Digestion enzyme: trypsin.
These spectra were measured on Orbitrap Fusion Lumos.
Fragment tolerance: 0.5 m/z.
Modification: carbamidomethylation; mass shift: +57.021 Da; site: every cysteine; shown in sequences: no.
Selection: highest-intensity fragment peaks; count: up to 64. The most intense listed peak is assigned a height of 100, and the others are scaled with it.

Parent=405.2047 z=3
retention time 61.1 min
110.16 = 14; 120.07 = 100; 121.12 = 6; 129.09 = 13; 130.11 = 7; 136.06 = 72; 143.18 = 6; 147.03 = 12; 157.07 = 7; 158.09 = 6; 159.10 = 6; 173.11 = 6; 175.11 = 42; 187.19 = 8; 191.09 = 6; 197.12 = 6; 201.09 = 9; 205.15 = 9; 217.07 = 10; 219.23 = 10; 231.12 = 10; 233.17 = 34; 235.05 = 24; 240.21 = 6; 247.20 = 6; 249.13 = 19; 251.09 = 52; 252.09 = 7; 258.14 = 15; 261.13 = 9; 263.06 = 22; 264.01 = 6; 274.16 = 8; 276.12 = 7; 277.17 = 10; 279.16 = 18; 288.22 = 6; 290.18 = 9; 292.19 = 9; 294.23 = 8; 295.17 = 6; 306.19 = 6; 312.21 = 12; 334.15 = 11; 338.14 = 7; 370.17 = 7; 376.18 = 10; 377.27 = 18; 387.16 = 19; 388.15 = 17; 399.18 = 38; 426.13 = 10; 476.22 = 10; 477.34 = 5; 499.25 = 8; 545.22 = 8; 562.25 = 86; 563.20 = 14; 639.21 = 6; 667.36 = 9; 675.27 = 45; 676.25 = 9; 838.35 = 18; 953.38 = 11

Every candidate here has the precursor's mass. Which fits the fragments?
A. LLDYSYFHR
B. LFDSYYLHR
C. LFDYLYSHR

C, that is, LFDYLYSHR. Ion matches (b and y): 3 for A, 9 for B and 12 for C.

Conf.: 0.99
Peak annotations: 110.16 imm(H), 120.07 imm(F), 136.06 imm(Y), 175.11 y1, 233.17 a2, 261.13 b2, 294.23 y2-H2O, 312.21 y2, 338.14 y5 2+, 376.18 b3, 399.18 y3, 545.22 y4-NH3, 562.25 y4, 563.20 y4 M+1, 675.27 y5, 676.25 y5 M+1, 838.35 y6, 953.38 y7